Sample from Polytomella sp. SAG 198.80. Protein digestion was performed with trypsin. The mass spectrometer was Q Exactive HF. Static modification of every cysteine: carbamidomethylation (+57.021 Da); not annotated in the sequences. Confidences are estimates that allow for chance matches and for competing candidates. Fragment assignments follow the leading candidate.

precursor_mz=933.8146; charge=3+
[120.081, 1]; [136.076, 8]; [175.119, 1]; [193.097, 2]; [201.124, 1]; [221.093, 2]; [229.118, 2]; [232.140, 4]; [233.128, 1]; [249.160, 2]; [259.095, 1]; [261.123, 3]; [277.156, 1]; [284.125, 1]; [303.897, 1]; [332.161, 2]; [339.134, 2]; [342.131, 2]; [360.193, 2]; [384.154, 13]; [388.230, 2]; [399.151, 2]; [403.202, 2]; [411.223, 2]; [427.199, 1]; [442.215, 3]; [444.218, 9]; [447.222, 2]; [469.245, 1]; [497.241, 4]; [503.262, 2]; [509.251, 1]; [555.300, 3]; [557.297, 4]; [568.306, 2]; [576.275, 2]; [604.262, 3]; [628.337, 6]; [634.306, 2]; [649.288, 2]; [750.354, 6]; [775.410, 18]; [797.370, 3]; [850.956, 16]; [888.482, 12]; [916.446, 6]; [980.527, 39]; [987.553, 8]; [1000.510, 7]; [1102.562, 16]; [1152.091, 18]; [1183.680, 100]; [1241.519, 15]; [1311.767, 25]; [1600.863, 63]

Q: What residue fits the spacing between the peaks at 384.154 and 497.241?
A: That is a gap of 113.087, so it matches leucine or isoleucine (L/I) (residue mass 113.084).

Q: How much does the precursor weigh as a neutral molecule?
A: 2798.422 Da, which is the difference m/z − 1.00728 multiplied by 3.

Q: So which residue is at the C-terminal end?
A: That is arginine (R).

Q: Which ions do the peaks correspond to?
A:
* 175.119 = y1
* 232.140 = y2
* 444.218 = y4
* 557.297 = y5
* 628.337 = y6
* 775.410 = y7
* 888.482 = y8
* 987.553 = y9
* 1183.680 = y11
* 1311.767 = y12
* 1600.863 = y15
* 980.527 = y18++
* 1102.562 = y20++
* 1152.091 = y21++
* 221.093 = b2
* 384.154 = b3
* 497.241 = b4
* 427.199 = y4-NH3
* 193.097 = a2
* 469.245 = a4
* 233.128 = int PY-CO
* 249.160 = int YI-CO
* 261.123 = int PY
* 277.156 = int YI
* 342.131 = int DEP
* 360.193 = int PYV
* 447.222 = int PYVS
* 120.081 = imm F
* 136.076 = imm Y

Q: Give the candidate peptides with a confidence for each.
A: GYYIVDEPYVSSDKPVVLFAIPDGR [confident]

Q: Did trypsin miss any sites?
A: Missed sites: 0.

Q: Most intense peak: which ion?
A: mz=1183.680; ion=y11; description=the last 11 residues (PVVLFAIPDGR), charge 1+